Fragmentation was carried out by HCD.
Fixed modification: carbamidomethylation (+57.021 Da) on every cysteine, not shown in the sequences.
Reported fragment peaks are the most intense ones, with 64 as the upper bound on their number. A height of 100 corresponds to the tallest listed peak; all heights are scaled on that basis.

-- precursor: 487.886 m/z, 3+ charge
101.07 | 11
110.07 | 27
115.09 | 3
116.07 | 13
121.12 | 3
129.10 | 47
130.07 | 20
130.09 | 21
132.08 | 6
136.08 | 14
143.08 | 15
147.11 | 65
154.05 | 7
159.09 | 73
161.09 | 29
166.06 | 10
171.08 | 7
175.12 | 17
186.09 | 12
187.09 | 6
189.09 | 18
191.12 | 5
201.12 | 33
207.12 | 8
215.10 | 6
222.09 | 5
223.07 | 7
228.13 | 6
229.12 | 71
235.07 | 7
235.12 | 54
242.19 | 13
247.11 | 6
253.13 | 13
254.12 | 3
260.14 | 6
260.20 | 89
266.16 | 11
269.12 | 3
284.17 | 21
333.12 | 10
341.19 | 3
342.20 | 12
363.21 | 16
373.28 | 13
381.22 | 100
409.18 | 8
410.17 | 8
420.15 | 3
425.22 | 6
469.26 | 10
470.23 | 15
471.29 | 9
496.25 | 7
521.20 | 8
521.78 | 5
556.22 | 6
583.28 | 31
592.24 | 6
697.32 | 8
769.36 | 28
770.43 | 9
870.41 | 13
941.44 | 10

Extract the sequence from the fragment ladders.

The precursor ion (m/z 487.886, charge 3+) has a neutral mass of 1460.636 Da.

From a start of water plus a proton (19.018), the y ions read from the C-terminal end:
y1 147.11: +128.09 = K
y2 284.17: +137.06 = H
y3 381.22: +97.05 = P
y4 496.25: +115.03 = D
y5 583.28: +87.03 = S
y6 769.36: +186.08 = W
y7 870.41: +101.05 = T
y8 941.44: +71.03 = A
From: last y ion; to: whole peptide (MH+); difference: 520.20 = an open gap

b ions read from the N-terminal end; the starting point is a proton (1.007):
b2 189.09: +188.08 = a gap (could be S + T, in either order)
b ion 521.20: +332.11 = an open gap
b ion 592.24: +71.04 = A

Sequence with mass gaps: (188.08 Da)(332.11 Da)ATWSDPHK.

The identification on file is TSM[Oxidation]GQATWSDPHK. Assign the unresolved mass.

188.08 = TS (calculated 188.080)
332.11 = M[Oxidation]GQ (calculated 332.115)
Its calculated mass is 1460.635 Da, and the precursor gives 1460.636.

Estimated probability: 99%
What each peak is:
147.11  y1
284.17  y2
381.22  y3
191.12  y3^2+
496.25  y4
583.28  y5
769.36  y6
870.41  y7
941.44  y8
189.09  b2
521.20  b5
592.24  b6
129.10  y1-18
130.09  y1-17
266.16  y2-18
363.21  y3-18
171.08  b2-18
161.09  a2
186.09  int. GQ
207.12  int. PH-28
235.07  int. SM[Oxidation]
235.12  int. PH
333.12  int. M[Oxidation]GQ
420.15  int. SM[Oxidation]GQ
101.07  immonium Q
110.07  immonium H
159.09  immonium W